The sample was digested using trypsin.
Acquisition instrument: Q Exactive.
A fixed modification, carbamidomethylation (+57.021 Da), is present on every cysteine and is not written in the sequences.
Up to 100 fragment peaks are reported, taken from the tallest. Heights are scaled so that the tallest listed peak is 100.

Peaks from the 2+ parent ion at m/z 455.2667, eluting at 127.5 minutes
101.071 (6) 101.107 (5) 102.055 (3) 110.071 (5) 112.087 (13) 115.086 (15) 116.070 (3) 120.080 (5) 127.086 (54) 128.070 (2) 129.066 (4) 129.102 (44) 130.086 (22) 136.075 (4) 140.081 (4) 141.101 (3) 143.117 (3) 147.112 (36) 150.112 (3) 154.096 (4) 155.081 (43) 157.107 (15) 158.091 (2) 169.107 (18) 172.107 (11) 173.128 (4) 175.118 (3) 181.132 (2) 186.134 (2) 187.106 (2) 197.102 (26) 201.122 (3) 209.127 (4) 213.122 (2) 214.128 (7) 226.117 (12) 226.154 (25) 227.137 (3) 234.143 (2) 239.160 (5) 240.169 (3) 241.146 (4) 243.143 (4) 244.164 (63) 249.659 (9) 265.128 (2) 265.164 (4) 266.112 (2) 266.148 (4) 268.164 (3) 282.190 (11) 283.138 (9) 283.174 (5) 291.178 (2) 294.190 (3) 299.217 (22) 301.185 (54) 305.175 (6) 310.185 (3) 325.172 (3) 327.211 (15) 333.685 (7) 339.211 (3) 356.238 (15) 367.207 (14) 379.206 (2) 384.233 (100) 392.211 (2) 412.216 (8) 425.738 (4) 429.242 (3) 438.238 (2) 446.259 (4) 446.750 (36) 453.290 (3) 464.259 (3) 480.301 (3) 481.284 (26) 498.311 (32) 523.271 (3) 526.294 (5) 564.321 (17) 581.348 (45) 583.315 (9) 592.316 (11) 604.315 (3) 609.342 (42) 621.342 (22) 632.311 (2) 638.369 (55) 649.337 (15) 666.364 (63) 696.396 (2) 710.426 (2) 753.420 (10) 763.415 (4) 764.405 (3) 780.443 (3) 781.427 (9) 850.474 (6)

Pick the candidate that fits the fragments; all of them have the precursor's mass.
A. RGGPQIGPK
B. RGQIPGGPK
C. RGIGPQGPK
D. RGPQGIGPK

Result: C, RGIGPQGPK. Matching the b and y ions to the spectrum gives 11 for A, 11 for B, 18 for C and 11 for D.

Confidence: 99%
Ions assigned:
* 384.233 = b4
* 244.164 = y2
* 666.364 = b7
* 638.369 = a7
* 301.185 = y3
* 127.086 = internal-GP-CO
* 581.348 = a6
* 129.102 = y1-H2O
* 155.081 = internal-GP
* 609.342 = b6
* 147.112 = y1
* 446.750 = prec-NH3²⁺
* 197.102 = b2-NH3
* 481.284 = b5
* 226.154 = y2-H2O
* 299.217 = a3
* 130.086 = y1-NH3
* 356.238 = a4
* 649.337 = b7-NH3
* 327.211 = b3
* 367.207 = b4-NH3
* 112.087 = imm R-NH3
* 226.117 = internal-PQ
* 592.316 = b6-NH3
* 753.420 = y8
* 583.315 = y6
* 283.138 = internal-GPQ
* 412.216 = y4-NH3
* 333.685 = b7²⁺
* 214.128 = b2
* 305.175 = b6²⁺
* 101.071 = imm Q
* 101.107 = imm K
* 526.294 = y5
* 283.174 = y3-H2O
* 446.259 = prec-H2O²⁺
* 241.146 = b5²⁺
* 763.415 = b8
* 310.185 = b3-NH3
* 453.290 = a5
* 429.242 = y4
* 325.172 = b7-NH3²⁺
* 227.137 = y2-NH3
* 464.259 = b5-NH3
* 268.164 = internal-IGP
* 696.396 = y7
* 186.134 = a2